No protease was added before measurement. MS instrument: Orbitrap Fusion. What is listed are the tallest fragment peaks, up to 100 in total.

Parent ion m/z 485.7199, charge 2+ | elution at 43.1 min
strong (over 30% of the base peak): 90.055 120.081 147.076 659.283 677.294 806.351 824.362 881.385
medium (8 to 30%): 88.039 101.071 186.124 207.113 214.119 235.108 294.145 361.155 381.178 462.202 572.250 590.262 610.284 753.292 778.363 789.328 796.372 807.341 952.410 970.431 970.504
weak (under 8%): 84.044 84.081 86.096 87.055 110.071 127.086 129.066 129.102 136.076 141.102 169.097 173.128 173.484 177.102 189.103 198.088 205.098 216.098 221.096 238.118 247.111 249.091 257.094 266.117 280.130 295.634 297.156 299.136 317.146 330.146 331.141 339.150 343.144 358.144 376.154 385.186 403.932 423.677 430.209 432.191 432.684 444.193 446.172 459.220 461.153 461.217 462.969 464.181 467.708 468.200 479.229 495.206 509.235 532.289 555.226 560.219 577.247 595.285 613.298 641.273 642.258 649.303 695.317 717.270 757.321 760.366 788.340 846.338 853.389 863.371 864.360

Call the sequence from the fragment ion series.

The uncharged mass of the precursor at m/z 485.7199 (2+) is 969.425 Da.

y ions, from the C-terminus, starting at water plus a proton (19.018):
y1 90.055: +71.037 = A
y2 147.076: +57.021 = G
y3 294.145: +147.069 = F
y4 381.178: +87.033 = S
y5 509.235: +128.057 = Q
y6 610.284: +101.049 = T
y7 757.321: +147.037 = M(+15.99)
Gap between the last y ion and the whole peptide (MH+): 213.11 = a gap that may be G + R, or N + V (this step gives no order)

The b series goes from the N-terminus, and its starting value is a proton (1.007):
b2 214.119: +213.112 = a gap that may be G + R, or N + V (this step gives no order)
b3 361.155: +147.036 = M(+15.99)
b4 462.202: +101.047 = T
b5 590.262: +128.060 = Q
b6 677.294: +87.032 = S
b7 824.362: +147.068 = F
b8 881.385: +57.023 = G
From the end of the b ladder to the whole peptide (MH+, less water): 71.04 = A

Combined: <gap 213.112>M[Oxidation]TQSFGA. These steps give only the mass of each gap.

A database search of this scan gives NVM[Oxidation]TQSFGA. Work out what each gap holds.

The gap of 213.112 is NV, calculated 213.111.
Calculated mass 969.423 Da; observed 969.425 Da.

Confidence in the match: near certain, 99%
Fragment ions: y1 +A 90.06, y2 +G 147.08, y3 +F 294.15, y4 +S 381.18, y5 +Q 509.24, y6 +T 610.28, y7 +M[Oxidation] 757.32, b2 +NV 214.12, b3 +M[Oxidation] 361.16, b4 +T 462.20, b5 +Q 590.26, b6 +S 677.29, b7 +F 824.36, b8 +G 881.39, y2-18 129.07, b3-64 297.16, b3-18 343.14, b4-18 444.19, b5-18 572.25, b6-64 613.30, b6-18 659.28, b7-64 760.37, b7-18 806.35, b7-17 807.34, b8-18 863.37, b8-17 864.36, a1 87.06, a2 186.12, a6 649.30, a7 796.37, a8 853.39, parent 970.43, int(FG-28) 177.10, int(QS-18) 198.09, int(FG) 205.10, int(SF-28) 207.11, int(QS) 216.10, int(M[Oxidation]T-28) 221.10, int(SF) 235.11, int(VM[Oxidation]) 247.11, int(M[Oxidation]T) 249.09, int(TQS-18) 299.14, int(TQS) 317.15, int(M[Oxidation]TQS) 464.18, Imm-Q-17 84.04, Imm-Q 101.07, Imm-F 120.08